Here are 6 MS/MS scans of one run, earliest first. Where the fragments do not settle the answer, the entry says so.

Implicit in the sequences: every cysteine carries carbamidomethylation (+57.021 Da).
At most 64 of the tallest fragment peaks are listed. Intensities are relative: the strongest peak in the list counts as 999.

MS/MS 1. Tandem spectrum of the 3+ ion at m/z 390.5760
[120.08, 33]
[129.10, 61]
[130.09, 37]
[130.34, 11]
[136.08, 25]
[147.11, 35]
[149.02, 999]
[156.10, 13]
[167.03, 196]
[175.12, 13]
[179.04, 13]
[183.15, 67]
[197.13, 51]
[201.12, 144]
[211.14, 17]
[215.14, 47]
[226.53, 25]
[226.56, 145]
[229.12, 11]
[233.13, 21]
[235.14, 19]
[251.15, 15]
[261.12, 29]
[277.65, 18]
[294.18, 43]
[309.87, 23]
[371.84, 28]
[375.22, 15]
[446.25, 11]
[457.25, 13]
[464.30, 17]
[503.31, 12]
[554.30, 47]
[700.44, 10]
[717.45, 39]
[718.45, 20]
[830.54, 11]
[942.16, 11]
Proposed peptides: {"ELPITLKLDK": 0.90}
Precursor mass error: -0.5 ppm
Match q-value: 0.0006
Fragment ions: 129.10 y1-H2O | 130.09 y1-NH3 | 147.11 y1 | 215.14 a2 | 309.87 y8+++ | 375.22 y3 | 464.30 y8++ | 503.31 y4 | 717.45 y6 | 830.54 y7

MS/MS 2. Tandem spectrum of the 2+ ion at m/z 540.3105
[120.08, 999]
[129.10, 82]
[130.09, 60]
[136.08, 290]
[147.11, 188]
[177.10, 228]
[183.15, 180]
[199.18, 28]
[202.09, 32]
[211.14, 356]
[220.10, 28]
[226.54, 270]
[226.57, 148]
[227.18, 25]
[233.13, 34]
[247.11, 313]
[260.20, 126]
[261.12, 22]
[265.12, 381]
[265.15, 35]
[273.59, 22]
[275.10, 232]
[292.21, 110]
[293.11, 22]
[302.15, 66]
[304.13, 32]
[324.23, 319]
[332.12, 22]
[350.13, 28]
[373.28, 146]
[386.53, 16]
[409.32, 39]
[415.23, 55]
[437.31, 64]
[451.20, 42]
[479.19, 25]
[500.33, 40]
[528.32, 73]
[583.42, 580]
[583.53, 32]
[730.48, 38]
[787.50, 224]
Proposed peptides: {"EYGFPIIIK": 0.99}
Precursor mass error: +0.2 ppm
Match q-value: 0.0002
Fragment ions: 120.08 imm(F) | 129.10 y1-H2O | 130.09 y1-NH3 | 136.08 imm(Y) | 147.11 y1 | 183.15 internal PI-CO | 211.14 internal PI | 260.20 y2 | 265.12 a2 | 275.10 b2-H2O | 292.21 y5++ | 293.11 b2 | 302.15 internal GFP | 324.23 internal PII | 332.12 b3-H2O | 350.13 b3 | 373.28 y3 | 415.23 internal GFPI | 437.31 internal PIII | 479.19 b4-H2O | 583.42 y5 | 730.48 y6 | 787.50 y7

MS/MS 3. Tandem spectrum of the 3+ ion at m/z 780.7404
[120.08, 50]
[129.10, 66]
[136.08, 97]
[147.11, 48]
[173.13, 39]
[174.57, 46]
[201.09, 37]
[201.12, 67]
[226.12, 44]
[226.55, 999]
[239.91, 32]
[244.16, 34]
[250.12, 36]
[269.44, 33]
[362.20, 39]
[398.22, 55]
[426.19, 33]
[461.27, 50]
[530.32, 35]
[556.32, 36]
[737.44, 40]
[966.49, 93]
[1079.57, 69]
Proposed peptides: {"ISDYLLNTNVQLGADYVVSQK": 0.90}
Precursor mass error: -0.6 ppm
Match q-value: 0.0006
Fragment ions: 129.10 y1-H2O | 136.08 imm(Y) | 147.11 y1 | 173.13 a2 | 201.12 b2 | 362.20 y3 | 461.27 y4 | 966.49 y9 | 1079.57 y10

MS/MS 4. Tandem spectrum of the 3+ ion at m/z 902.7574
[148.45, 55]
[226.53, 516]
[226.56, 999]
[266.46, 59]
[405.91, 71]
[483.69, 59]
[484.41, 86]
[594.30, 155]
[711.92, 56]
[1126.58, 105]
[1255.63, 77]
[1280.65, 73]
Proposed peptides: {"HQITNPDTDNEVSEPVMFNLMFK": 0.60, "another sequence or form": 0.40}
Fragment ions: 594.30 b5 | 1126.58 y9 | 1255.63 y10

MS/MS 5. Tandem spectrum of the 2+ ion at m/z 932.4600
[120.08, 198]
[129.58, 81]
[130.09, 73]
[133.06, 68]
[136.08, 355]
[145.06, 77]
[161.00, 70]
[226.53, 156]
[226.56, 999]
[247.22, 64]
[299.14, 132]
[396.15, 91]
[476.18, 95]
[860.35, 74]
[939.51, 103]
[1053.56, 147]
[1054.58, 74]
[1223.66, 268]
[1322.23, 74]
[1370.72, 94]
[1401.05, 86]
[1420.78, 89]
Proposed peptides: {"GSSDFFGLNTYTSQLVK": 0.90}
Precursor mass error: +0.2 ppm
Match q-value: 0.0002
Fragment ions: 120.08 imm(F) | 130.09 y1-NH3 | 136.08 imm(Y) | 145.06 b2 | 476.18 b5-H2O | 939.51 y8 | 1053.56 y9 | 1223.66 y11 | 1370.72 y12

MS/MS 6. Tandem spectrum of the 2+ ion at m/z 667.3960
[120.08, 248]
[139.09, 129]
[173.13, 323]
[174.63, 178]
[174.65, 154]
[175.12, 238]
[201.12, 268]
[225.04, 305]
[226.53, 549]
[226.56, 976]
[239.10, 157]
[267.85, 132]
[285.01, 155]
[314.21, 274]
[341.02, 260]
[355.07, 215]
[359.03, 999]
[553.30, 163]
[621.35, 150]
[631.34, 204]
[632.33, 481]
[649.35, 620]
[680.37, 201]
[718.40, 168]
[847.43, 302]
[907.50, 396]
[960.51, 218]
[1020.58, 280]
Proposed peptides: {"SIILNIFSTIGR": 0.90}
Precursor mass error: +0.7 ppm
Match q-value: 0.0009
Fragment ions: 120.08 imm(F) | 173.13 a2 | 175.12 y1 | 201.12 b2 | 314.21 b3 | 680.37 y6 | 907.50 y8 | 1020.58 y9

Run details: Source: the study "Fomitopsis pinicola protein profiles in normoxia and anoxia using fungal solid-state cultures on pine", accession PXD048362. organism=Fomitopsis pinicola. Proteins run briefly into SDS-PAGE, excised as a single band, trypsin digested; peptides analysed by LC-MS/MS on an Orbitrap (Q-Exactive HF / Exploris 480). Digested with trypsin. Spectrometer: Orbitrap Exploris 480.